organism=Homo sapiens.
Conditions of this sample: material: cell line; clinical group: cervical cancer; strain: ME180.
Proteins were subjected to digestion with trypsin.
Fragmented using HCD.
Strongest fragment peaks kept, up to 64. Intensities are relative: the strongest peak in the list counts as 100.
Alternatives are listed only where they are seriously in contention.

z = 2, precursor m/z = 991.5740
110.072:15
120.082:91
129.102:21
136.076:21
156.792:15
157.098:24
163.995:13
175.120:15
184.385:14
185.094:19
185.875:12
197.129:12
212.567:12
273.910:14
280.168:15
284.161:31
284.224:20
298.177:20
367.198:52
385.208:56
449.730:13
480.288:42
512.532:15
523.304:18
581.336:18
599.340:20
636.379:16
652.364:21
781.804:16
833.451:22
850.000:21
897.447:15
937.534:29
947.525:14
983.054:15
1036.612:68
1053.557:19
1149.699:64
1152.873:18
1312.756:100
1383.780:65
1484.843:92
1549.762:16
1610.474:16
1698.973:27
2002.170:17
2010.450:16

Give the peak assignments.
m/z 523.304: y4
m/z 636.379: y5
m/z 937.534: y8
m/z 1036.612: y9
m/z 1149.699: y10
m/z 1312.756: y11
m/z 1383.780: y12
m/z 1484.843: y13
m/z 1698.973: y15
m/z 850.000: y15^2
m/z 185.094: b2
m/z 284.161: b3
m/z 385.208: b4
m/z 599.340: b6
m/z 833.451: b8
m/z 129.102: y1-H2O
m/z 367.198: b4-H2O
m/z 480.288: b5-H2O
m/z 581.336: b6-H2O
m/z 652.364: b7-H2O
m/z 157.098: a2
m/z 983.054: precursor-NH3^2
m/z 197.129: int(PV)
m/z 298.177: int(PVT)
m/z 136.076: Y immonium

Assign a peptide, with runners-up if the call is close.
SPVTLTAYIVTSLLGYRK - 99%

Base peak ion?
The signal at m/z 1312.756 is annotated y11: the last 11 residues (YIVTSLLGYRK), charge 1+.

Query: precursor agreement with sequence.
Compared with the calculated m/z (991.5697), the error amounts to +4.4 ppm.